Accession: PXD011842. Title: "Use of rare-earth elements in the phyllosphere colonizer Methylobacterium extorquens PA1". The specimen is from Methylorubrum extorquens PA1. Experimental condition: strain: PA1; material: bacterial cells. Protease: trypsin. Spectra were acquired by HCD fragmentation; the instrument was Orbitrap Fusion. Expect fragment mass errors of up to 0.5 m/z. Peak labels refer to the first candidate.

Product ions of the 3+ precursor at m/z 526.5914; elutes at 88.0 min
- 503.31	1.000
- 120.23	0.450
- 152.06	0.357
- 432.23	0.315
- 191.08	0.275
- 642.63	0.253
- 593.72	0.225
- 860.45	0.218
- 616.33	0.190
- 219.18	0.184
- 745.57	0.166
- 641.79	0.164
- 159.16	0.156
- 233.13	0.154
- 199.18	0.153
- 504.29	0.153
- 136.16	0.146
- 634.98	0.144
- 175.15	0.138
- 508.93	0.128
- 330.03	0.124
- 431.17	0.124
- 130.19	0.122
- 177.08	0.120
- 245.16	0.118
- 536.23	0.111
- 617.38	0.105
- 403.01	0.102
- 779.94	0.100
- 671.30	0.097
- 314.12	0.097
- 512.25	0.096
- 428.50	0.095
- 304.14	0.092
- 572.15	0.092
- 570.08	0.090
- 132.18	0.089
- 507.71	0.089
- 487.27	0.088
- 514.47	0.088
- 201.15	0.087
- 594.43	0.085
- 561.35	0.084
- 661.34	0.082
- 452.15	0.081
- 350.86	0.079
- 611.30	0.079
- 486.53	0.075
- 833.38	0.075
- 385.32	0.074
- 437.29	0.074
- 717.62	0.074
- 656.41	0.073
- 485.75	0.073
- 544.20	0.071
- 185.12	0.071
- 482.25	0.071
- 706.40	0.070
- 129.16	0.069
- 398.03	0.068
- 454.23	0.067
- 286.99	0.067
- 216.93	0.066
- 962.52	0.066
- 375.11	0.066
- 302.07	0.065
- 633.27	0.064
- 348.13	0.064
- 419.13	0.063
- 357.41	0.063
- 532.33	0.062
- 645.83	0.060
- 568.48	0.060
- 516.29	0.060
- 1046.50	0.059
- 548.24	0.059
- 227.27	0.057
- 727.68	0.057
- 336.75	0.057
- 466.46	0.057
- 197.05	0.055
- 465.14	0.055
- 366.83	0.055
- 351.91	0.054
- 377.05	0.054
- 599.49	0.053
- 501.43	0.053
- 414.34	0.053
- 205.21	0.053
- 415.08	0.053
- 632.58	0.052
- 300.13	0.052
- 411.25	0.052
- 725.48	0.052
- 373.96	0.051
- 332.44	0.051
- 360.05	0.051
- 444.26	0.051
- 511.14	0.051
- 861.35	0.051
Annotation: y1 = 175.15, y2 = 304.14, y3 = 432.23, y4 = 503.31, y5 = 616.33, y7 = 860.45, y8 = 1046.50, b2 = 219.18, b4 = 419.13, b5 = 532.33, b7 = 833.38, b8 = 962.52, b2-18 = 201.15, a2 = 191.08, imm(F) = 120.23, imm(W) = 159.16, y4 iso1 = 504.29, y7 iso1 = 861.35
Best candidate: AFAELWDEIAQER [confident, 99%]
Mods: none | Formula: C71H104N18O23 | Monoisotopic mass: 1576.7522 Da | Precursor error: +0.1 ppm | Backbone bonds with an ion: 10 of 12 | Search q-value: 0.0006 | Protein's organism: Methylorubrum extorquens | Observed mass: 1576.752 Da